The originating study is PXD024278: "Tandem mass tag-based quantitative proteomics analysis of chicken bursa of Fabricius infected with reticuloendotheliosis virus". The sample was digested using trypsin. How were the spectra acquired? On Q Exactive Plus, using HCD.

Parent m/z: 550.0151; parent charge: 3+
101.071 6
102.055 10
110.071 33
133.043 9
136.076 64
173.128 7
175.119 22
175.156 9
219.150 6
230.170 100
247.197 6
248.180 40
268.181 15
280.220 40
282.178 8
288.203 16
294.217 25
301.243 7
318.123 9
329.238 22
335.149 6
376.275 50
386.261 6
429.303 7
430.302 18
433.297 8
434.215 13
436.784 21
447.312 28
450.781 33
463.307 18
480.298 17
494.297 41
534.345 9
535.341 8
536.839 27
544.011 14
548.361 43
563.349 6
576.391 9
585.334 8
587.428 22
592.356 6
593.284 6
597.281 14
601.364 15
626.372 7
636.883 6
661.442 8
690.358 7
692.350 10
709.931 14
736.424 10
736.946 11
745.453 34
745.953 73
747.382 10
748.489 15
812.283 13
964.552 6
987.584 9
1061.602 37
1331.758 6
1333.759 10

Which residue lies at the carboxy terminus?
Residue: lysine (K).

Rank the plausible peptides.
[TMT6plex]-K[TMT6plex]PSESITAK[TMT6plex] (0.99)

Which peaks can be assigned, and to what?
102.06 imm. E | 230.17 cleaved tag | 294.22 b1^2+ | 376.28 y1 | 386.26 b3^2+ | 429.30 y2-H2O | 447.31 y2 | 450.78 b4^2+ | 494.30 b5^2+ | 544.01 p-H2O^3+ | 548.36 y3 | 587.43 b1 | 592.36 b7-H2O^2+ | 601.36 b7^2+ | 636.88 b8^2+ | 661.44 y4 | 964.55 y7 | 987.58 b5 | 1061.60 y8

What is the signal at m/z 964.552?
m/z 964.552 is identified as y7, representing the last 7 residues (SESITAK), charge 1+.

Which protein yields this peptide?
BUB1 mitotic checkpoint serine/threonine kinase B (BUB1B, A0A8V0ZYE8), residues 579 to 587 (shared; other genes: 1).